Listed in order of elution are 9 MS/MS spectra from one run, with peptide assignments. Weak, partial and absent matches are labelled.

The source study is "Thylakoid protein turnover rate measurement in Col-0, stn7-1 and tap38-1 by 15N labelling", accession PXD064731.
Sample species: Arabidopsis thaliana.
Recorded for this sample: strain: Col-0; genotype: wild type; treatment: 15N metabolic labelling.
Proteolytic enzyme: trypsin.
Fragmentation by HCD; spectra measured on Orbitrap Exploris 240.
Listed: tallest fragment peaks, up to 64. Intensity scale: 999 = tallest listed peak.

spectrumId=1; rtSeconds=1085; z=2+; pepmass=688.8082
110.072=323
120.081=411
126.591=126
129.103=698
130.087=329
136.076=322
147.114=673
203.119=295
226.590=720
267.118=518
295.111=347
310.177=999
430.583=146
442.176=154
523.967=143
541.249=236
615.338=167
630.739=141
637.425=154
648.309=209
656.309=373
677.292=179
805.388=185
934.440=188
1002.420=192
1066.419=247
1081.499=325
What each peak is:
147.114  y1
310.177  y2
677.292  y5
805.388  y6
934.440  y7
1081.499  y8
541.249  y8^2
295.111  b2
442.176  b3
1066.419  b8
129.103  y1-18
130.087  y1-17
267.118  a2
656.309  precursor-64^2
110.072  H immonium
120.081  F immonium
136.076  Y immonium
Possible peptides:
1. M[+15.9949]FFEKHDDYK with an M+1 precursor, probability 99%
Share of listed intensity explained: 74%; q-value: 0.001

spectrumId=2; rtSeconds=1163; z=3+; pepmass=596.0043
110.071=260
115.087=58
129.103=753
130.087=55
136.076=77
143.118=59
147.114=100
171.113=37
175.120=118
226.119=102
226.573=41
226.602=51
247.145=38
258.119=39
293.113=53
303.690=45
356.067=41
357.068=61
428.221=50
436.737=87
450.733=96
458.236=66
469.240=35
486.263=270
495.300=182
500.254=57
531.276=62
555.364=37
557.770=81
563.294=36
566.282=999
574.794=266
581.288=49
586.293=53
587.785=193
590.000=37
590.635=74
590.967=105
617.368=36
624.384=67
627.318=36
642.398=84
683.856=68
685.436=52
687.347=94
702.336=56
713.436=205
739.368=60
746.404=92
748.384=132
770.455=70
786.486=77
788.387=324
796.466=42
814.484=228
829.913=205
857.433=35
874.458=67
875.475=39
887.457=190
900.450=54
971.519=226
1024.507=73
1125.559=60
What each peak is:
147.114  y1
617.368  y5
746.404  y6
874.458  y7
971.519  y8
486.263  y8^2
555.364  b5
642.398  b6
713.436  b7
814.484  b8
129.103  y1-18
130.087  y1-17
857.433  y7-17
563.294  y10-18^2
624.384  b6-18
796.466  b8-18
685.436  a7
786.486  a8
590.000  precursor-17^3
Possible peptides:
1. RLVVSSATPQEVENKK with an M+1 precursor, probability 99%
Share of listed intensity explained: 33%; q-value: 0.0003; From protein: Transmembrane 9 superfamily member 9 (TMN9, Q9C5N2)

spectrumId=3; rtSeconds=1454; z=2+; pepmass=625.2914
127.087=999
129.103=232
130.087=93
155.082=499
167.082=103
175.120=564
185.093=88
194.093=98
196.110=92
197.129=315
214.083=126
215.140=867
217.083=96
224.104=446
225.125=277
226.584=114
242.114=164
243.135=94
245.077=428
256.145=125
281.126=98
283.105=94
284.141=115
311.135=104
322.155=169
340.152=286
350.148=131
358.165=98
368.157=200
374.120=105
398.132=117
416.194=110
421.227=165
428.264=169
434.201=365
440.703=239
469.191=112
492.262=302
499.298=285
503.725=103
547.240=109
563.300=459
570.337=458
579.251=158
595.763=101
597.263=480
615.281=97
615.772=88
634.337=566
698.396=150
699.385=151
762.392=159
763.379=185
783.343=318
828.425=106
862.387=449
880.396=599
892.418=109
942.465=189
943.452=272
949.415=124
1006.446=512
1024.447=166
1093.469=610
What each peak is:
175.120  y1
322.155  y2
421.227  y3
492.262  y4
563.300  y5
634.337  y6
763.379  y7
892.418  y8
243.135  b2
358.165  b3
428.264  y4-64
499.298  y5-64
570.337  y6-64
699.385  y7-64
828.425  y8-64
943.452  y9-64
225.125  b2-18
340.152  b3-18
469.191  b4-18
215.140  a2
374.120  internal DEQ[+0.9840]
Possible peptides:
1. ELDEQ[+0.9840]AAAVM[+15.9949]R, probability 98%
Precursor error: +2.1 ppm; Share of listed intensity explained: 37%; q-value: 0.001

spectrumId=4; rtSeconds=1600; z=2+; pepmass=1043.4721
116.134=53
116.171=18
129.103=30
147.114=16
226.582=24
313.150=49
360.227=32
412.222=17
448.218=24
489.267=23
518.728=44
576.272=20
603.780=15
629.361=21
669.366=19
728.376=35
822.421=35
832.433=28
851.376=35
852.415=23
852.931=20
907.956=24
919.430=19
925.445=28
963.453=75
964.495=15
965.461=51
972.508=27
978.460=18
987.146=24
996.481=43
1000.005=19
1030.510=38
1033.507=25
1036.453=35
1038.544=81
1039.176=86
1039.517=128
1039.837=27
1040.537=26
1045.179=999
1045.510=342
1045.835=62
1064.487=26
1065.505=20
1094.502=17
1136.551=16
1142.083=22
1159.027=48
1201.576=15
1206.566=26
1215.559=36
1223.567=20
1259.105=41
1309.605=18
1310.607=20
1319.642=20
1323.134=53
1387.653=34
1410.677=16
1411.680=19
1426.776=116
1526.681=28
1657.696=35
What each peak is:
448.218  y4
576.272  y5
1064.487  y10
1309.605  y13
313.150  b4-18
412.222  b5-18
1310.607  y13 13C
Possible peptides:
1. SGVSVMDTSSASSQSVQGSER, probability 60%

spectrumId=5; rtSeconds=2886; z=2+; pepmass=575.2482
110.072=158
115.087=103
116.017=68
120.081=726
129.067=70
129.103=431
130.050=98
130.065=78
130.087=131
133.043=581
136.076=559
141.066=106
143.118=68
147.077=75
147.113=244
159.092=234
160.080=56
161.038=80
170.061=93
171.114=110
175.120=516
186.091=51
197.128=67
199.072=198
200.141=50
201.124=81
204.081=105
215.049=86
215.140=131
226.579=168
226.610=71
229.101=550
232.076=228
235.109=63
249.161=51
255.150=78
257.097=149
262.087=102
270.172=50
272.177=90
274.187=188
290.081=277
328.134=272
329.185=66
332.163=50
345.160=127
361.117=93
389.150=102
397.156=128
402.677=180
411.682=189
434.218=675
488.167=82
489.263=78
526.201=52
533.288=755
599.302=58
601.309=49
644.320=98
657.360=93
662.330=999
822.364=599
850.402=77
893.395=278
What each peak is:
175.120  y1
274.187  y2
434.218  y3
533.288  y4
662.330  y5
822.364  y6
411.682  y6^2
893.395  y7
257.097  b2
328.134  b3
488.167  b4
644.320  y5-18
402.677  y6-18^2
116.017  a1
229.101  a2
204.081  internal AC[+57.0215]-28
232.076  internal AC[+57.0215]
262.087  internal C[+57.0215]E-28
290.081  internal C[+57.0215]E
345.160  internal IAC[+57.0215]
361.117  internal AC[+57.0215]E
389.150  internal C[+57.0215]EV
133.043  C(cam) immonium
Possible peptides:
1. C[+39.9949]IAC[+57.0215]EVC[+57.0215]VR, probability 75%

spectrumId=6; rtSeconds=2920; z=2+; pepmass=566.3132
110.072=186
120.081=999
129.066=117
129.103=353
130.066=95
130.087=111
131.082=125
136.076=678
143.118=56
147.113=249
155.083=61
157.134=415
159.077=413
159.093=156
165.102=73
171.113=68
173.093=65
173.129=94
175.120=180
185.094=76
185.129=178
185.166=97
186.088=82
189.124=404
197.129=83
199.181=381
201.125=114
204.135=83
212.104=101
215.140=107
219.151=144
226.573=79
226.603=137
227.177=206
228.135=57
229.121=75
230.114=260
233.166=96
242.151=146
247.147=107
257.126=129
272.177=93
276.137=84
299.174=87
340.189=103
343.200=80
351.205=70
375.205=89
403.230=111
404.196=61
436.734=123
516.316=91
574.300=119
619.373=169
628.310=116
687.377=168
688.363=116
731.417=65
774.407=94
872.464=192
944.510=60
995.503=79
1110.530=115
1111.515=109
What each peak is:
189.124  y2
247.147  b2
375.205  b3
574.300  b5
687.377  b6
872.464  b8
171.113  y2-18
242.151  y3-18
299.174  y4-18
219.151  a2
257.126  internal QGA
404.196  internal FQQ
120.081  F immonium
Possible peptides:
1. VFQQALQGAIG, probability 80%
2. VFQQALQGALG, probability 5%
Mass alone cannot separate the I and L versions.

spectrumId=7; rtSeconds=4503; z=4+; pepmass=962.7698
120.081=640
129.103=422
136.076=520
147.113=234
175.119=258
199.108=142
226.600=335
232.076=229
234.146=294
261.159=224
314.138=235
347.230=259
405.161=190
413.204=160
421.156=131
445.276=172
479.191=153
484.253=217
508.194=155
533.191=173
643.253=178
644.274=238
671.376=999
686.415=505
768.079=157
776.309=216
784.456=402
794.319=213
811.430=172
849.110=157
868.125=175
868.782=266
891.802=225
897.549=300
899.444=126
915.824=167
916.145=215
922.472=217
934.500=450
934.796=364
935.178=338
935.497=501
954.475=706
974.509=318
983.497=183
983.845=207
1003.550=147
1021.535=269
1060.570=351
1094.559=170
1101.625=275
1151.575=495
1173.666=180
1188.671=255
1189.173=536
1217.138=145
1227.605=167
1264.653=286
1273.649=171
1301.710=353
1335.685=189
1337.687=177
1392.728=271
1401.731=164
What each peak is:
147.113  y1
261.159  y2
445.276  y4
671.376  y6
784.456  y7
897.549  y8
1101.625  y10
1151.575  b19^2
768.079  b19^3
1273.649  b21^2
1337.687  b23^2
1401.731  b25^2
934.796  b25^3
983.845  b26^3
1021.535  b27^3
129.103  y1-18
1264.653  b21-18^2
1392.728  b25-18^2
120.081  F immonium
136.076  Y immonium
Possible peptides:
1. KPEN[+0.9840]FAKYQAFELIHARWAMLGAAGFIIPEALNK with an M+2 precursor, probability 65%
2. KPENFAKYQ[+0.9840]AFELIHARWAMLGAAGFIIPEALNK with an M+2 precursor, probability 20%

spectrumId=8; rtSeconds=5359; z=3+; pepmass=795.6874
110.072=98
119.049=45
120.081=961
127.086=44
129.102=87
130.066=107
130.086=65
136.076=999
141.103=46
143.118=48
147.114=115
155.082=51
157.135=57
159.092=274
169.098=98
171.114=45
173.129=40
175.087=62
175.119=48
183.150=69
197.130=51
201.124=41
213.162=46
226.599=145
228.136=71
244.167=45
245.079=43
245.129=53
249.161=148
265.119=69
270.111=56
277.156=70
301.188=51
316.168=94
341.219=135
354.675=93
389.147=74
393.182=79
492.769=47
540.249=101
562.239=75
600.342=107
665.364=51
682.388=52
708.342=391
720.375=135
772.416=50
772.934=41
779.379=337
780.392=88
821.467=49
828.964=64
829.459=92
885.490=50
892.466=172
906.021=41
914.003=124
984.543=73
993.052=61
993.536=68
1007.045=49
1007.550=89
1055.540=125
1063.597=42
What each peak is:
147.114  y1
393.182  y3
540.249  y4
708.342  y6
354.675  y6^2
779.379  y7
892.466  y8
129.102  y1-18
130.086  y1-17
389.147  b3-17
141.103  internal AP-28
169.098  internal AP
228.136  internal NL
249.161  internal YI-28
277.156  internal YI
316.168  internal PAF
562.239  internal PAFMD
120.081  F immonium
136.076  Y immonium
Possible peptides:
1. QYNLDNMMDGFYIAPAFMDK with an M+1 precursor, probability 70%
2. Q[+0.9840]YNLDNMMDGFYIAPAFMDK, probability 15%
The 1 Da shift has two readings: isotope or deamidation.

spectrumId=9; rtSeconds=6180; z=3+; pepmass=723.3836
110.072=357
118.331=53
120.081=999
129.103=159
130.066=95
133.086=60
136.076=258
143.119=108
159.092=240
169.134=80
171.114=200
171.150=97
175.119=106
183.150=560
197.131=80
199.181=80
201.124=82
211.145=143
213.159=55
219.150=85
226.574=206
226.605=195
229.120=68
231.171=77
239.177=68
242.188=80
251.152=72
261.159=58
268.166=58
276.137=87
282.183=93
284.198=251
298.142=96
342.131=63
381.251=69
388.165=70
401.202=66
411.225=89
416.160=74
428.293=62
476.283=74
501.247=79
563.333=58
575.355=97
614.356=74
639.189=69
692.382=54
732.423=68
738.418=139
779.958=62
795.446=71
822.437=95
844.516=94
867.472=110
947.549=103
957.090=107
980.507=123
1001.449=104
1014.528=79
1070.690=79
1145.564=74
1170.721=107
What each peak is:
175.119  y1
476.283  y4
575.355  y5
738.418  y6
867.472  y7
1014.528  y8
1145.564  y9
401.202  b4
171.150  a2
282.183  internal PLA
381.251  internal VPLA
411.225  internal PLAE
120.081  F immonium
136.076  Y immonium
Possible peptides:
1. VVDSLVPLAEMFQ[+0.9840]YVSTLR, probability 90%
Precursor error: +2.5 ppm; Share of listed intensity explained: 30%; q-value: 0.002